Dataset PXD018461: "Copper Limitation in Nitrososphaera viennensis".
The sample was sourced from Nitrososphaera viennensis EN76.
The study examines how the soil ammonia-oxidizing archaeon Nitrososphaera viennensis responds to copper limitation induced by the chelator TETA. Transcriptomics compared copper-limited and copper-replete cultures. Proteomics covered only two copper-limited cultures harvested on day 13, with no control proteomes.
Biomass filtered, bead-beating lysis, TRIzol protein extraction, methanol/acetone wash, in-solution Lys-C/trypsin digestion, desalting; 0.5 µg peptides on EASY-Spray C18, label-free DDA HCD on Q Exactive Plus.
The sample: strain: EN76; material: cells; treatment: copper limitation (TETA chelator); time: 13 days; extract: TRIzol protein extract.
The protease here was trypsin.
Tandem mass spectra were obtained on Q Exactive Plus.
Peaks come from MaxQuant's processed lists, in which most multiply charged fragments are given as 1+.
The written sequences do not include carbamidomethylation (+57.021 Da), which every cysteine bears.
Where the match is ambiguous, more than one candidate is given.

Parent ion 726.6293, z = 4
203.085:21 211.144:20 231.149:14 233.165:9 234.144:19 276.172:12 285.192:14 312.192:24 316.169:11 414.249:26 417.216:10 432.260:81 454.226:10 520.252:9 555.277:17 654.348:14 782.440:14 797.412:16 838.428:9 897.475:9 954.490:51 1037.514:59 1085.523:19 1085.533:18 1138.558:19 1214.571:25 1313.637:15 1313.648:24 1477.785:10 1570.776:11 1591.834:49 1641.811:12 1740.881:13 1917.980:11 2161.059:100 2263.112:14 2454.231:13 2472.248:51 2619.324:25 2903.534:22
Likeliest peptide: GVKFPLTPGHEVAGSIVEMGDKVTGYSK (99%)
PTMs: none
Molecular formula: C130H207N33O40S
Calculated monoisotopic mass: 2902.4899 Da
Share of listed intensity explained: 66%
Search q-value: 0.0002
Organism: Nitrososphaera viennensis
Precursor neutral mass: 2902.488 Da
Matched peaks:
203.085 21 ?
211.144 20 internal PL
231.149 14 ?
233.165 9 ?
234.144 19 y(2)
276.172 12 internal KF
285.192 14 b(3)
312.192 24 internal PLT
316.169 11 ?
414.249 26 b(4)-H2O
417.216 10 ?
432.260 81 b(4)
454.226 10 y(4)
520.252 9 internal PGHEV
555.277 17 y(5)
654.348 14 y(6)
782.440 14 y(7)
797.412 16 ?
838.428 9 ?
897.475 9 y(8)
954.490 51 y(9)
1037.514 59 ?
1085.523 19 ?
1085.533 18 y(10)
1138.558 19 ?
1214.571 25 y(11)
1313.637 15 y(12)
1313.648 24 ?
1477.785 10 b(15)
1570.776 11 y(15)
1591.834 49 ?
1641.811 12 y(16)
1740.881 13 y(17)
1917.980 11 ?
2161.059 100 y(21)
2263.112 14 ?
2454.231 13 y(24)-H2O
2472.248 51 y(24)
2619.324 25 y(25)
2903.534 22 ?